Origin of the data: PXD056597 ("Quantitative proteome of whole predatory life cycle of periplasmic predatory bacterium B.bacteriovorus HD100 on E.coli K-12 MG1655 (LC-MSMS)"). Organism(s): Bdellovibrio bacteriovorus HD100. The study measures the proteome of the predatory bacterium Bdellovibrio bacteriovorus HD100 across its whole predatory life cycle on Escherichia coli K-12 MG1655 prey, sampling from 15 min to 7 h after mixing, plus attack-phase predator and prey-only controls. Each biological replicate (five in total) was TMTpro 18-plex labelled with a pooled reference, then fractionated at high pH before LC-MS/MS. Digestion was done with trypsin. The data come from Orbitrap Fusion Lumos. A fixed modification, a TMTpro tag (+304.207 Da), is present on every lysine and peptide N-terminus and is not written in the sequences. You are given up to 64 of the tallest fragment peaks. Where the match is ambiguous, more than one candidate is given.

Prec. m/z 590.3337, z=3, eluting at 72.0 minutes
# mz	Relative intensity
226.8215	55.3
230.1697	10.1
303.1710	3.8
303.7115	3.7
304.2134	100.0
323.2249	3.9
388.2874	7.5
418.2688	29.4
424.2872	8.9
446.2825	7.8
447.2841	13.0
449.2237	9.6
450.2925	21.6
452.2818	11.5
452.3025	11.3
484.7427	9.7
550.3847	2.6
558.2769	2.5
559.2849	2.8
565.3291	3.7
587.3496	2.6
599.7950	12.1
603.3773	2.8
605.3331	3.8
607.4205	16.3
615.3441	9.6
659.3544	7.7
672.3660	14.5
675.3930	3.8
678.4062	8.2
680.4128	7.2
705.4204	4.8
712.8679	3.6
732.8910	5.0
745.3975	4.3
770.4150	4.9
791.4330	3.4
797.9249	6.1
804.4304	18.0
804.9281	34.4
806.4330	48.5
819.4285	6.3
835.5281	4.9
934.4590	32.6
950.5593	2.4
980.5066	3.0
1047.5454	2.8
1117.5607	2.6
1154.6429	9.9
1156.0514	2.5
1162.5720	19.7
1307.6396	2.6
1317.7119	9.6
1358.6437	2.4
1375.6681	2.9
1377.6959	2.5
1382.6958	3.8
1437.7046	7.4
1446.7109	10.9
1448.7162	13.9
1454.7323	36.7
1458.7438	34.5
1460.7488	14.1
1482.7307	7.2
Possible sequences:
* FYGFDIDKR (confidence 0.99)
Error: -0.7 ppm
Species: Bdellovibrio bacteriovorus
Assigned peaks:
304.21,y2^2
934.46,b5
418.27,y4^2
1162.57,b7
607.42,y2
672.37,b3
452.28,b1
1154.64,y7
1317.71,y8
615.34,b2
424.29,a1
659.35,y8^2
819.43,b4
835.53,y4
705.42,y3-17
1047.55,b6
587.35,a2
950.56,y5